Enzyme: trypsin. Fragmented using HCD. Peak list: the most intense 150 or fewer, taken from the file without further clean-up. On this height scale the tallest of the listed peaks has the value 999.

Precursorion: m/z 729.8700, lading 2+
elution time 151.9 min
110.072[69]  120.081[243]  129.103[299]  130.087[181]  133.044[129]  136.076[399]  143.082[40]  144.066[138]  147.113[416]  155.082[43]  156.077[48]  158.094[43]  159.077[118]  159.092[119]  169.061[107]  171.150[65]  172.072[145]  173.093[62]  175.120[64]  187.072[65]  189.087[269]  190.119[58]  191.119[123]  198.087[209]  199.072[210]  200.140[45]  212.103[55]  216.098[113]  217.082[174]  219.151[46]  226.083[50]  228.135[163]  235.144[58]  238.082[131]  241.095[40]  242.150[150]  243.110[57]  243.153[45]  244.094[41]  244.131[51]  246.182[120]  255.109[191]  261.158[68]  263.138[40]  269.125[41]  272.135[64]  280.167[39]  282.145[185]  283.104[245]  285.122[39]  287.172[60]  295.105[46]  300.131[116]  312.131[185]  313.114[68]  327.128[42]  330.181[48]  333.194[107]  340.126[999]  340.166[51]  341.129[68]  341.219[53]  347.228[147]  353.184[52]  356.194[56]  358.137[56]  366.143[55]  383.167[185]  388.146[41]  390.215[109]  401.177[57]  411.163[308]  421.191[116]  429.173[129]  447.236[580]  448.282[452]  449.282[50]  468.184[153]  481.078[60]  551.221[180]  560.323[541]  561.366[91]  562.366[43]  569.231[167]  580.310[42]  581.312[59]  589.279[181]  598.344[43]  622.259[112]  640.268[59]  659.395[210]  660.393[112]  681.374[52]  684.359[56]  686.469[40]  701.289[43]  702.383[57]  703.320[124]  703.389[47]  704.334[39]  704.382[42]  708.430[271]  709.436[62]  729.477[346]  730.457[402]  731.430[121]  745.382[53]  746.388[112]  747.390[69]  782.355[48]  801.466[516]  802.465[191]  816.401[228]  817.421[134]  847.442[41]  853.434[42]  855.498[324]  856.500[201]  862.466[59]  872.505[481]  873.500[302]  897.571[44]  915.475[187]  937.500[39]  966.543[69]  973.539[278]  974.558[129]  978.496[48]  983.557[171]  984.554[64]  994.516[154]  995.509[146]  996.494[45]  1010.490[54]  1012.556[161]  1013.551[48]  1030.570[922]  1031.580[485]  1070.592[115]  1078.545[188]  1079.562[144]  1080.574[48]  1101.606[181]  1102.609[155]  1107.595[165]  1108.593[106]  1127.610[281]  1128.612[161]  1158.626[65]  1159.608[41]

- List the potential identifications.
  EGGGGAGTAAAVLGGWK
Match confidence: almost certain

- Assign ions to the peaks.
  y1-18	129.103
y1-17	130.087
internal AA	143.082
y1	147.113
internal TA-18	155.082
a2	159.077
imm(W)	159.092
b2-18	169.061
internal GGG	172.072
internal TA	173.093
b2	187.072
a3	216.098
b3-18	226.083
internal LGG	228.135
internal AAV	242.150
internal GGGA	243.110
internal AAV iso1	243.153
b3	244.094
internal TAA	244.131
b4-18	283.104
y2	333.194
b5-18	340.126
b5-18 iso1	341.129
internal AVLG	341.219
b5	358.137
y3	390.215
a6	401.177
b6-18	411.163
b6	429.173
y4	447.236
b7-18	468.184
y5	560.323
b8-18	569.231
b9-18	640.268
y6	659.395
y6 iso1	660.393
b11-18	782.355
y8	801.466
y8 iso1	802.465
y9	872.505
y10	973.539
b13-18	994.516
y11-18	1012.556
y11-18 iso1	1013.551
y11	1030.570
y11 iso1	1031.580
y12	1101.606
y12 iso1	1102.609
y13	1158.626

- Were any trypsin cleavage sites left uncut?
  There are none.